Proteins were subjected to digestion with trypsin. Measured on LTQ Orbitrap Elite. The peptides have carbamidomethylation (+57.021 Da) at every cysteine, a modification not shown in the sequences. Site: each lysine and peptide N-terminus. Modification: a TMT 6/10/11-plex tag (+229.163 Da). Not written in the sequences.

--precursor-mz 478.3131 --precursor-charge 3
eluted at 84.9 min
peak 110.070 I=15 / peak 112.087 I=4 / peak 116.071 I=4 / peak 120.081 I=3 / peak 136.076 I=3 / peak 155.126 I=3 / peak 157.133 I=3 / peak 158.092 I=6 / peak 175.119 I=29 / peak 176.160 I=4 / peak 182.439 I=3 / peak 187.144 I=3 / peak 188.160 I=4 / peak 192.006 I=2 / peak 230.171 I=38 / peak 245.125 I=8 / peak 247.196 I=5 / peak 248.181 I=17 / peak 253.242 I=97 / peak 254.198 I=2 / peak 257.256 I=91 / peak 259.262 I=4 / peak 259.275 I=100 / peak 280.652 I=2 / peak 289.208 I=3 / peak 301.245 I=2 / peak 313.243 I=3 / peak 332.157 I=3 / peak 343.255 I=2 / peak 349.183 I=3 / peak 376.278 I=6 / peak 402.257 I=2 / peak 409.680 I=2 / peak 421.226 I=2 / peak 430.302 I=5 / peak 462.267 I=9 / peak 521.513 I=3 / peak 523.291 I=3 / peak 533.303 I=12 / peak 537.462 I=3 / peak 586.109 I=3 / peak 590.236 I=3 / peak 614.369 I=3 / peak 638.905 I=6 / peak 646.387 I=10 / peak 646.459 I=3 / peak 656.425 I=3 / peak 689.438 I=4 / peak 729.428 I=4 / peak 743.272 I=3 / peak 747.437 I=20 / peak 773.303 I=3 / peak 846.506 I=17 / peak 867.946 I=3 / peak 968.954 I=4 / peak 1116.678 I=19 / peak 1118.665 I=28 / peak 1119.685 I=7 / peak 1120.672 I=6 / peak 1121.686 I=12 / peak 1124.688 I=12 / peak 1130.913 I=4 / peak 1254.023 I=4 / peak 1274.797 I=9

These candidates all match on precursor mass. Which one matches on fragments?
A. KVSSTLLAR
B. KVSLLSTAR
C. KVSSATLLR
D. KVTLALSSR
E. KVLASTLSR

Result: D, KVTLALSSR. Matched b and y ions per candidate: 3 for A, 3 for B, 3 for C, 7 for D and 3 for E.

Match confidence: 0.99
Fragment annotation: 230.171 -> cleaved tag, 175.119 -> y1, 747.437 -> y7, 846.506 -> y8, 533.303 -> y5, 646.387 -> y6, 462.267 -> y4, 245.125 -> y2-NH3, 158.092 -> y1-NH3, 112.087 -> imm(R-NH3), 729.428 -> y7-H2O, 332.157 -> y3-NH3, 349.183 -> y3